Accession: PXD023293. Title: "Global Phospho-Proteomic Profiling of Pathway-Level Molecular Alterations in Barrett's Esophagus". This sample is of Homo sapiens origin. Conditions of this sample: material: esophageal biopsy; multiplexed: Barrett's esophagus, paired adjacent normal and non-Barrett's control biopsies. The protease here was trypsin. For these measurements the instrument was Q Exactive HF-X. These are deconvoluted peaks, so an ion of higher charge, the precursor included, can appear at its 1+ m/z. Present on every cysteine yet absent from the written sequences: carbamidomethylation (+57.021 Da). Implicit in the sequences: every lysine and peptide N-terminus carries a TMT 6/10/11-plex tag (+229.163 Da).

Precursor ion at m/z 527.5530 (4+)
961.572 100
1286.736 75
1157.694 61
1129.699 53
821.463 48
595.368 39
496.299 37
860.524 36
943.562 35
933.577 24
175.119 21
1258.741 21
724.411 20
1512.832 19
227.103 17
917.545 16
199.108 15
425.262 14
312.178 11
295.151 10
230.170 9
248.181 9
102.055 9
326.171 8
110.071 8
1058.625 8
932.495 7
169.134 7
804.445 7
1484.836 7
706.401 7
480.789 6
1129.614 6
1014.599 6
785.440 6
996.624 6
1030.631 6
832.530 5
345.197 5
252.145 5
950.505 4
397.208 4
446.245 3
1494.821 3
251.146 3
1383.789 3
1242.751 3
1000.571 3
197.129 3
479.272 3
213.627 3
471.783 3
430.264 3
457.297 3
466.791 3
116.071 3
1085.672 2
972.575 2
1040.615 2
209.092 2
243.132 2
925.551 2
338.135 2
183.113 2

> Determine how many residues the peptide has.
15 residues long.

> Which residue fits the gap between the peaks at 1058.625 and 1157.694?
For a gap of 99.069, the match is valine (V), with residue mass 99.068.

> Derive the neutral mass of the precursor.
Result 2106.183 Da; calc: (m/z − 1.00728) × 4.

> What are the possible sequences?
DTGKTPVEPEVAIHR
Estimated probability: 0.99

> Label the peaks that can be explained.
102.055 (imm. E), 110.071 (imm. H), 169.134 (internal PV-CO), 175.119 (y1), 197.129 (internal PV), 199.108 (internal TP), 209.092 (internal EP-H2O), 227.103 (internal EP), 230.170 (whole tag), 295.151 (y2-NH3), 312.178 (y2), 326.171 (internal PVE), 345.197 (b1), 397.208 (internal PEVA), 425.262 (y3), 446.245 (b2), 479.272 (y4-NH3), 496.299 (y4), 595.368 (y5), 706.401 (y6-H2O), 724.411 (y6), 821.463 (y7), 832.530 (a4), 860.524 (b4), 932.495 (y8-H2O), 933.577 (a5), 943.562 (b5-H2O), 950.505 (y8), 961.572 (b5), 1030.631 (a6), 1040.615 (b6-H2O), 1058.625 (b6), 1129.699 (a7), 1157.694 (b7), 1258.741 (a8), 1286.736 (b8), 1383.789 (b9), 1484.836 (a10), 1494.821 (b10-H2O), 1512.832 (b10)